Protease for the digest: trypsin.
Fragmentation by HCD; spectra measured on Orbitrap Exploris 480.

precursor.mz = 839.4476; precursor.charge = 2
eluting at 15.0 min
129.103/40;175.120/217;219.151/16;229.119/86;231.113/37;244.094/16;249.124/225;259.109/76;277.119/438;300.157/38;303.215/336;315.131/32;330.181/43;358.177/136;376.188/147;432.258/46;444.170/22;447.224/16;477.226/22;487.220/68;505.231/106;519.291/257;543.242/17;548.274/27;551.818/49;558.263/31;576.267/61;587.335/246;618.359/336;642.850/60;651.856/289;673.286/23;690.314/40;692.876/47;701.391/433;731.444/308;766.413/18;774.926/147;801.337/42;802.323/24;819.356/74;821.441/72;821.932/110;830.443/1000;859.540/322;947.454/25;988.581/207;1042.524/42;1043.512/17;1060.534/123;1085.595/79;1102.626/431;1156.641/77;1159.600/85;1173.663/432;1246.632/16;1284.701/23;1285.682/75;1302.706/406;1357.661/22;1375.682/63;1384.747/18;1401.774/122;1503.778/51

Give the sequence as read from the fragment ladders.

For the precursor at m/z 839.4476 in charge state 2+, the neutral mass is 1676.881 Da.

y ions: C-terminus first, starting mass water plus a proton (19.018):
y1 175.120: +156.102 = R
y2 303.215: +128.095 = K
y3 432.258: +129.043 = E
y4 519.291: +87.033 = S
y5 618.359: +99.068 = V
y6 731.444: +113.085 = L/I
y7 859.540: +128.096 = K
y8 988.581: +129.041 = E
y9 1102.626: +114.045 = N
y10 1173.663: +71.037 = A
y11 1302.706: +129.043 = E
y12 1401.774: +99.068 = V
Last y ion to whole peptide (MH+): 276.11 = maybe E + F; order not shown

In the b series, reading runs from the N-terminus and begins at a proton (1.007):
b2 277.119: +276.112 = maybe E + F; order not shown
b3 376.188: +99.069 = V
b4 505.231: +129.043 = E
b5 576.267: +71.036 = A
b6 690.314: +114.047 = N
b7 819.356: +129.042 = E
b8 947.454: +128.098 = K
b9 1060.534: +113.080 = L/I
b10 1159.600: +99.066 = V
b11 1246.632: +87.032 = S
b12 1375.682: +129.050 = E
b13 1503.778: +128.096 = K
Step from the final b ion to the whole peptide (MH+ - H2O): 156.10 = R

Partial sequence: <gap 276.112>VEANEKLVSEKR. Any L could be I.

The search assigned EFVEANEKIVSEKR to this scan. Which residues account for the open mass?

276.112: EF, 276.111 by calculation
Peptide mass: 1676.873 Da (calculated).

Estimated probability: 0.99
Identified fragments: y1+ 175.120, internal-VE 229.119, internal-NE 244.094, a2+ 249.124, b2-H2O+ 259.109, b2+ 277.119, internal-VEA 300.157, y2+ 303.215, internal-EAN 315.131, b3-H2O+ 358.177, b3+ 376.188, y3+ 432.258, internal-FVEA 447.224, b4-H2O+ 487.220, b4+ 505.231, y4+ 519.291, a5+ 548.274, y9++ 551.818, b5-H2O+ 558.263, b5+ 576.267, y10++ 587.335, y5+ 618.359, y11-H2O++ 642.850, y11++ 651.856, b6-NH3+ 673.286, b6+ 690.314, y12-NH3++ 692.876, y12++ 701.391, y6+ 731.444, y13-NH3++ 766.413, y13++ 774.926, b7-H2O+ 801.337, b7-NH3+ 802.323, b7+ 819.356, prec-H2O++ 830.443, y7+ 859.540, b8+ 947.454, y8+ 988.581, b9-H2O+ 1042.524, b9-NH3+ 1043.512, b9+ 1060.534, y9-NH3+ 1085.595, y9+ 1102.626, y10-NH3+ 1156.641, b10+ 1159.600, y10+ 1173.663, b11+ 1246.632, y11-H2O+ 1284.701, y11-NH3+ 1285.682, y11+ 1302.706, b12-H2O+ 1357.661, b12+ 1375.682, y12-NH3+ 1384.747, y12+ 1401.774, b13+ 1503.778